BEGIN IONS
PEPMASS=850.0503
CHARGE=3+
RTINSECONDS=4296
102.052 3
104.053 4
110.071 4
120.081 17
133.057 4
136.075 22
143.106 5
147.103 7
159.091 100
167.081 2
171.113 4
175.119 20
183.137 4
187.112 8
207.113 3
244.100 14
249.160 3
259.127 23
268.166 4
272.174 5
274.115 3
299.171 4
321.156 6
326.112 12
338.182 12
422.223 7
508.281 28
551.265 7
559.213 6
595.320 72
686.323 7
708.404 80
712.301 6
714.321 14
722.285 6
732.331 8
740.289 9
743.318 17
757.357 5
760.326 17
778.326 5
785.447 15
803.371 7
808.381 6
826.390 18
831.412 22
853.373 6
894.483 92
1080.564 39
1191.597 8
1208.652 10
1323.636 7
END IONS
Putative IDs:
- WSDSTYIEDQDQWWLSGIYR [near certain]
Modified residues: none; Chemical formula: C117H158N28O37; Mass error: -2.0 ppm; Bond coverage: 9 of 19
Assigned peaks: 175.119: y1; 338.182: y2; 595.320: y5; 708.404: y6; 894.483: y7; 1080.564: y8; 274.115: b2; 740.289: b6; 853.373: b7; 321.156: y2-NH3; 1191.597: y9-NH3; 559.213: b5-H2O; 722.285: b6-H2O; 171.113: int GI; 136.075: Imm-Y; 159.091: Imm-W

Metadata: Digestion of the proteins employed trypsin.